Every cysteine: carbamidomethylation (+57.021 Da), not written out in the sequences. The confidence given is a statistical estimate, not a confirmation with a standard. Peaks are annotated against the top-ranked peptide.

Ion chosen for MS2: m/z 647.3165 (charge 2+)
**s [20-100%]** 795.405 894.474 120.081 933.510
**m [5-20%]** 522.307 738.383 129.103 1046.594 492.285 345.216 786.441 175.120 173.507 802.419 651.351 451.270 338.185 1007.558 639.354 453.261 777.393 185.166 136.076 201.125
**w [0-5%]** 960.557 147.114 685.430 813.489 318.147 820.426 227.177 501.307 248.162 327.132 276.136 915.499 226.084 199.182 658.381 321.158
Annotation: {"120.081": "imm(F)", "129.103": "y1-H2O", "136.076": "imm(Y)", "147.114": "y1", "226.084": "b2-H2O", "248.162": "y2", "327.132": "b3-H2O", "492.285": "y4", "639.354": "y5", "802.419": "y6"}
Peptide call: ENTFYFPFTK
P(correct): 99%
Theoretical neutral mass: 1292.6077 Da
Precursor error: +8.3 ppm
Explained intensity: 22%
Protein match: Mannan polymerase complexes subunit MNN9 (MNN9, P39107)
Residues whose order the peaks leave open: E1-F4, P7-F8

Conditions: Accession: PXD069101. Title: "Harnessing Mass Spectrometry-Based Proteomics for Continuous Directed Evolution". Derived from Saccharomyces cerevisiae. Sample details: method: nano C18 LC, Orbitrap Fusion DDA, label-free. The digest was prepared with trypsin. MS2 fragmentation method: HCD.